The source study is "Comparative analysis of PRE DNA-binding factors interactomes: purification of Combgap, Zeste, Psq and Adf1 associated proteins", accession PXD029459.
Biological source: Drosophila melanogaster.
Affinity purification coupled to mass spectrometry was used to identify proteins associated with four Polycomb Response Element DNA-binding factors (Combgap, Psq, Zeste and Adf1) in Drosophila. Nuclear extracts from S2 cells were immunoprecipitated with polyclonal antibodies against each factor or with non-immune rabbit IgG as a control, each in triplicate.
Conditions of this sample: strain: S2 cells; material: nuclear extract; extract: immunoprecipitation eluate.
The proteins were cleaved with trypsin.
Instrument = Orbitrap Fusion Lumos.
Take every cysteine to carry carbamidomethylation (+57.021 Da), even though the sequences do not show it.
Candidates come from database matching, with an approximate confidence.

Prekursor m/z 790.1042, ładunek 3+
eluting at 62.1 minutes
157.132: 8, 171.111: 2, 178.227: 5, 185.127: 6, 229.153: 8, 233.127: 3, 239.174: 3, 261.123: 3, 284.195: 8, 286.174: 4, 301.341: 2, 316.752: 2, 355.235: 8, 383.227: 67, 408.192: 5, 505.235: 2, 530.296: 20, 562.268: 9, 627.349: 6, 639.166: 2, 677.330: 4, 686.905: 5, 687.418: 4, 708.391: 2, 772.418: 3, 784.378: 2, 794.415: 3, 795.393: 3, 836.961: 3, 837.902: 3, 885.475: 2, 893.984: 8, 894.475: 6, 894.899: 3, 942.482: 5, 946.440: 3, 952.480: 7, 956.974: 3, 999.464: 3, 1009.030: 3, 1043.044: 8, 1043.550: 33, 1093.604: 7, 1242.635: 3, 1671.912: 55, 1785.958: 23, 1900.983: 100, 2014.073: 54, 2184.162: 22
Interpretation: AIVAIDNPSDIFVISSRPIGQR [90%]
Error: -0.1 ppm
Intensity explained: 55%
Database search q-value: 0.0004
Observed mass: 2367.291 Da
Peak assignments: 157.132 -> a2 | 171.111 -> internal-VA | 185.127 -> b2 | 284.195 -> b3 | 355.235 -> b4 | 686.905 -> y12 2+ | 942.482 -> y17-NH3 2+ | 1043.044 -> y19 2+ | 1671.912 -> y15 | 1785.958 -> y16 | 1900.983 -> y17 | 2014.073 -> y18 | 2184.162 -> y20